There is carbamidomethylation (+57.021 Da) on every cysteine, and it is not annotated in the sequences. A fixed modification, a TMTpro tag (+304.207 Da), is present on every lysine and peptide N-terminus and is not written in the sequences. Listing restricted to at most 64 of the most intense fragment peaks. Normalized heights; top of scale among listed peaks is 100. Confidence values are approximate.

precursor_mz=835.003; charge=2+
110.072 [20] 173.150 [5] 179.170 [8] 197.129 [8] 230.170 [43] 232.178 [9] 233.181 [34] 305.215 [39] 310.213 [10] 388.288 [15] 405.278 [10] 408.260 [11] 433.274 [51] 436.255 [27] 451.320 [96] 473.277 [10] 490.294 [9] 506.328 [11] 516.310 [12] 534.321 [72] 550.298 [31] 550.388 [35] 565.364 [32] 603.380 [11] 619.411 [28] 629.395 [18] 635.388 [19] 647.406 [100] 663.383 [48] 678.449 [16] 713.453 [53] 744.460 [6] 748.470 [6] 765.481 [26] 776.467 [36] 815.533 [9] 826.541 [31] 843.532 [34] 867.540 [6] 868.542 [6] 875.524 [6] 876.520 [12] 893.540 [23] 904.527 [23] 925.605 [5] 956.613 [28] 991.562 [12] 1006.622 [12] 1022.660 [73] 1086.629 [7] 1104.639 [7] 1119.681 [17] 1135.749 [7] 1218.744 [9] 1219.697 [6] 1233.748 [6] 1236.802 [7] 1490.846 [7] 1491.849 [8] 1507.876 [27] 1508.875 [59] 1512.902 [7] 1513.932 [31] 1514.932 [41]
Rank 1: MNLIQSLNK 99%
Chemical formula: C61[13C]14H131N15[15N]4O20S; Bond coverage: 8 of 8; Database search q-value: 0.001; Organism: Homo sapiens; Order taken from the database: none
Fragment matches: 305.215: intact tag, 408.260: a1, 436.255: b1, 451.320: y1, 550.298: b2, 565.364: y2, 635.388: a3, 663.383: b3, 678.449: y3, 748.470: a4, 765.481: y4, 776.467: b4, 875.524: y5-H2O, 876.520: y5-NH3, 893.540: y5, 904.527: b5, 991.562: b6, 1006.622: y6, 1086.629: b7-H2O, 1104.639: b7, 1233.748: y8
Probably mixed in: QTLPVIYVK, 2+, precursor 835.03. Ions: 534.321: b2, 550.388: y2, 647.406: b3, 713.453: y3, 744.460: b4, 826.541: y4, 843.532: b5, 925.605: y5, 956.613: b6, 1022.660: y6, 1119.681: b7, 1135.749: y7, 1218.744: b8

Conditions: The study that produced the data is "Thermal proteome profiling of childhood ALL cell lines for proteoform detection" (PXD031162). The sample comes from Homo sapiens. The peptides result from digestion with trypsin. Precursors were fragmented using HCD; instrument: Q Exactive HF.